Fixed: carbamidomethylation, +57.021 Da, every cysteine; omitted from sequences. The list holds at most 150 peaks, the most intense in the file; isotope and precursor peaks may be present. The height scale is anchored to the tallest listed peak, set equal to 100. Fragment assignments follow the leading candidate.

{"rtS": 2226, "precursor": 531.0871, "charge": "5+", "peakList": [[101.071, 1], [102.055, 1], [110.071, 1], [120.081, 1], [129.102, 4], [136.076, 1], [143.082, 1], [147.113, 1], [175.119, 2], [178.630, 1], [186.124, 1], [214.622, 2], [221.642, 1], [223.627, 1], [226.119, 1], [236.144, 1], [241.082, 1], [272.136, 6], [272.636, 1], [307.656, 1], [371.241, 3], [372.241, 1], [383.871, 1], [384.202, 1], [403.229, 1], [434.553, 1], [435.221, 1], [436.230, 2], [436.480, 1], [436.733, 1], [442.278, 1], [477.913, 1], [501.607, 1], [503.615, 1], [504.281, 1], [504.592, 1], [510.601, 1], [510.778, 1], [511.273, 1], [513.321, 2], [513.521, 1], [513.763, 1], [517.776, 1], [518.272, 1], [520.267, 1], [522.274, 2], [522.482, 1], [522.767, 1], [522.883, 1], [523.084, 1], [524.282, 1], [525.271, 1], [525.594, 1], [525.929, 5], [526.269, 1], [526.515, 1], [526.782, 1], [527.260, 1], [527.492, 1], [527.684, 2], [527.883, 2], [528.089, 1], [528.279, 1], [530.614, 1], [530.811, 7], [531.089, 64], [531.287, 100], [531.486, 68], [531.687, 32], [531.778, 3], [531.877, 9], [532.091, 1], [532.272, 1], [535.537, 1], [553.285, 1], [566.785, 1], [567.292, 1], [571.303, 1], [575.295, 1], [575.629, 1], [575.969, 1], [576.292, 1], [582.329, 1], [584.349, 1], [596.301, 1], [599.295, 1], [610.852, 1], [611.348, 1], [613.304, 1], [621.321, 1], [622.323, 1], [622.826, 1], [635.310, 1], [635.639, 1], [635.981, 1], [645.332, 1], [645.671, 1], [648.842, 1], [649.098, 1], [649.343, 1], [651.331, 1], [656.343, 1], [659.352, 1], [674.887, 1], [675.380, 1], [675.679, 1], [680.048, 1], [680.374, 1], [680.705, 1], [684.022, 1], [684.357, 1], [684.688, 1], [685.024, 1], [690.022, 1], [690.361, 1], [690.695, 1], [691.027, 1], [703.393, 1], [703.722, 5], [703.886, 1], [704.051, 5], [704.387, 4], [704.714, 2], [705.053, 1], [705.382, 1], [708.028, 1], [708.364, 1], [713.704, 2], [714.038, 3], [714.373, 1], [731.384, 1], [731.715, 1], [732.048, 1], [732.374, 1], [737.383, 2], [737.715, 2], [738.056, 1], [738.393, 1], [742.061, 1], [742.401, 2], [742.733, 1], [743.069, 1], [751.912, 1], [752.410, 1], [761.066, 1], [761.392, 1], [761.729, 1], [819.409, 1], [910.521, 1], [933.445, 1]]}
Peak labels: 531.287 = parent^5 13C, 531.486 = parent^5 13C2, 531.089 = parent^5, 531.687 = parent^5 13C3, 272.136 = b4^2, 703.722 = y22^3, 704.051 = y22^3 13C, 704.387 = y22^3 13C2, 371.241 = y3, 714.038 = b21^3 13C, 742.401 = y23^3 13C, 527.883 = parent-NH3^5 13C, 713.704 = b21^3, 527.684 = parent-NH3^5, 214.622 = b3^2, 737.383 = b22^3, 737.715 = b22^3 13C, 513.321 = y5, 175.119 = y1, 690.361 = b20^3 13C, 272.636 = b4^2 13C, 442.278 = y4, 714.373 = b21^3 13C2, 690.022 = b20^3, 742.061 = y23^3, 186.124 = y3^2, 742.733 = y23^3 13C2, 738.056 = b22^3 13C2, 527.492 = parent-H2O^5, 761.066 = b23^3, 680.048 = y21^3, 752.410 = y16^2 13C, 101.071 = Q immonium, 751.912 = y16^2, 566.785 = b10-NH3^2, 501.607 = y16^3, 575.295 = b10^2, 610.852 = y13^2, 435.221 = b12^3, 703.393 = y15^2, 221.642 = y4^2, 674.887 = y14^2, 690.695 = b20^3 13C2, 910.521 = y10, 611.348 = y13^2 13C, 226.119 = int(QP), 738.393 = b22^3 13C3, 567.292 = b10-NH3^2 13C, 477.913 = b13^3, 307.656 = b5^2, 691.027 = b20^3 13C3, 656.343 = b19^3, 383.871 = b10^3, 584.349 = y6, 384.202 = b10^3 13C, 372.241 = y3 13C, 143.082 = int(AA), 582.329 = y12^2, 596.301 = b5-H2O, 511.273 = b9^2, 743.069 = y23^3 13C3
Best candidate: RRDDAPRPGQPGQGPRPAGTAAAPVR (0.99)
Elemental formula: C110H183N43O34 | Theoretical neutral mass: 2650.3913 Da | Observed mass: 2650.399 Da

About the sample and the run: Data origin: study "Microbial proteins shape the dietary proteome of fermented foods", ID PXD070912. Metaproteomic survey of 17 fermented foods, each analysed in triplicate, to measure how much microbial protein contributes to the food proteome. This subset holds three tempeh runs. Recorded for this sample: material: tempeh; extract: SDS lysate, S-Trap tryptic peptides. Proteins were digested with trypsin. Instrument: Orbitrap Exploris 480; fragmentation: HCD.